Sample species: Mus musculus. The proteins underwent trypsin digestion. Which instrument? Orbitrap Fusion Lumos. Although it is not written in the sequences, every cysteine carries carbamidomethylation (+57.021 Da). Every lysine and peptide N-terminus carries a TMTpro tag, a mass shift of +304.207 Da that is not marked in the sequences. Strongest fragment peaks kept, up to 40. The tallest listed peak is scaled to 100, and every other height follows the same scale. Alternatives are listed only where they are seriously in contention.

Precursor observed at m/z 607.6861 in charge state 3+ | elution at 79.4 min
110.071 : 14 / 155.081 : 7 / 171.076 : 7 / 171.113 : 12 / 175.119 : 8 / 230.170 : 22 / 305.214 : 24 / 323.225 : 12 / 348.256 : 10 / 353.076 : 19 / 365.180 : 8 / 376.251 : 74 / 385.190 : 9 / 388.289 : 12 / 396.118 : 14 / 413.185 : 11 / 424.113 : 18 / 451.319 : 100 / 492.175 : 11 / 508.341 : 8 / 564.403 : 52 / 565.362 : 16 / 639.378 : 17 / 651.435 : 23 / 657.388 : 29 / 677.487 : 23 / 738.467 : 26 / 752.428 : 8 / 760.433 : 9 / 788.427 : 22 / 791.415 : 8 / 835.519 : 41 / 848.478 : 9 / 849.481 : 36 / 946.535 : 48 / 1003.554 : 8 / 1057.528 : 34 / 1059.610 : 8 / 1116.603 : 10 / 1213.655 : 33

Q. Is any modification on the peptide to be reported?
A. No, none.

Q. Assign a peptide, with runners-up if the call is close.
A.
1) APPSMPTPSSLK, near certain

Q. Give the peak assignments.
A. {"y1": 451.32, "b1": 376.25, "y2": 564.40, "y5": 835.52, "b4": 657.39, "y4": 738.47, "whole tag": 305.21, "y3": 651.44, "b5": 788.43, "b4-H2O": 639.38, "PPSM internal": 413.19, "a1": 348.26, "a5": 760.43}

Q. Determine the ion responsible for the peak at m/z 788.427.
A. The peak at m/z 788.427 is assigned to b5, which represents the first 5 residues (APPSM), charge 1+.

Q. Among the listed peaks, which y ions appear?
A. y1, y2, y3, y4 and y5.

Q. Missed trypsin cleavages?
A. Count: 0.